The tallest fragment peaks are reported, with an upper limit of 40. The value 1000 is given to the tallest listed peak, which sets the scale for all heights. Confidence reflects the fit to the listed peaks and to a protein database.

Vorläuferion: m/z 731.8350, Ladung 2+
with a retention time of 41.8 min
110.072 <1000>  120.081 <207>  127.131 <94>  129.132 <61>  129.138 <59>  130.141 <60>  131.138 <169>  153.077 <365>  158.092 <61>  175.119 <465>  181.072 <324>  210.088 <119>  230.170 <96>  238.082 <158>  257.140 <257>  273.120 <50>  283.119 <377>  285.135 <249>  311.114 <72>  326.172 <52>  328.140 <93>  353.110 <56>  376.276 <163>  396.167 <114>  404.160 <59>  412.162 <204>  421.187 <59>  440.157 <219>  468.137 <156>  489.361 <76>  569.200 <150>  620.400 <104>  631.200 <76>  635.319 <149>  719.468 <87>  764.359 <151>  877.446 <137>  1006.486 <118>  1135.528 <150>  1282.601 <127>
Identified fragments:
- 110.07: imm(H)
- 120.08: imm(F)
- 153.08: a1+
- 158.09: y1-NH3+
- 175.12: y1+
- 181.07: b1+
- 273.12: y2-NH3+
- 328.14: b2+
- 404.16: y3-NH3+
- 421.19: y3+
- 635.32: y5+
- 764.36: y6+
- 877.45: y7+
- 1006.49: y8+
- 1135.53: y9+
- 1282.60: y10+
Peptide candidates:
  [+43.0058]-HFEELETIMDR (0.99)
Mods: carbamylation on the N-terminus; Chemical formula: C62H95N17O22S; Precursor neutral mass: 1461.655 Da; Order taken from the database: T7-I8, M9-D10

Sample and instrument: The sample material stems from Homo sapiens. Conditions of this sample: strain: U1810; material: lung cancer cell line cells; time: 32 h after transfection; method: TMT-10plex, HiRIEF, Q Exactive. Protein cleavage by trypsin. Frag. method: HCD.